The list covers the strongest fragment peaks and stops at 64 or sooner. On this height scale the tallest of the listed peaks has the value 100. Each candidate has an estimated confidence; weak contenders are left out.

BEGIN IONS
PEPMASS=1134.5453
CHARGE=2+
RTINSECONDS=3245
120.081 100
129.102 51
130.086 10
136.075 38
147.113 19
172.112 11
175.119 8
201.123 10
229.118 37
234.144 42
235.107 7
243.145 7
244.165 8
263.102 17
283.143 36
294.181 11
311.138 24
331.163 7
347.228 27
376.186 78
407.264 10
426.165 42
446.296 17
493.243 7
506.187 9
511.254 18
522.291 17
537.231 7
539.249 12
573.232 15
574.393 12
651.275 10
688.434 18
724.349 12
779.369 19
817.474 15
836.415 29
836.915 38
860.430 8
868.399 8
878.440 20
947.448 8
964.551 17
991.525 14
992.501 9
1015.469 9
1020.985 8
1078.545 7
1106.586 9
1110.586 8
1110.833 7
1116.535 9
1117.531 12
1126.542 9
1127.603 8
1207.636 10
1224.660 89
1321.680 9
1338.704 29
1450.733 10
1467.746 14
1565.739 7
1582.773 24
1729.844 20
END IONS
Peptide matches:
1. IDFYFDENPYFENKVLSK 99%
Mass error: -1.1 ppm | Bonds covered: 16 of 17 | Source protein: Protein SET (SET, Q01105) | Organism: Homo sapiens | Stretches of unproven order: I1-D2
Assignments: 120.081 is immonium F; 1224.660 is y10; 376.186 is b3; 129.102 is y1-H2O; 234.144 is y2; 426.165 is int(DFY); 136.075 is immonium Y; 229.118 is b2; 283.143 is int(FY-CO); 1338.704 is y11; 347.228 is y3; 1582.773 is y13; 311.138 is int(FY); 1729.844 is y14; 147.113 is y1; 779.369 is int(PYFENK); 511.254 is a4; 688.434 is y6; 964.551 is y8; 446.296 is y4; 263.102 is int(DF); 817.474 is y7; 573.232 is int(DFYF); 1467.746 is y12; 539.249 is b4; 574.393 is y5; 130.086 is y1-NH3; 651.275 is int(PYFEN); 1207.636 is y10-NH3; 201.123 is a2; 1321.680 is y11-NH3; 506.187 is int(FDEN); 1110.586 is y9-NH3; 1127.603 is y9; 537.231 is int(PYFE); 1565.739 is y13-NH3; 243.145 is int(NK); 235.107 is int(DF-CO)

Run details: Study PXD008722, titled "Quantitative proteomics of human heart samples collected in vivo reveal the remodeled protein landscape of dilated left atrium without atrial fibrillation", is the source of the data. Organism(s): Homo sapiens. enzyme=trypsin. The instrument in this experiment was Q Exactive; ions were fragmented by HCD.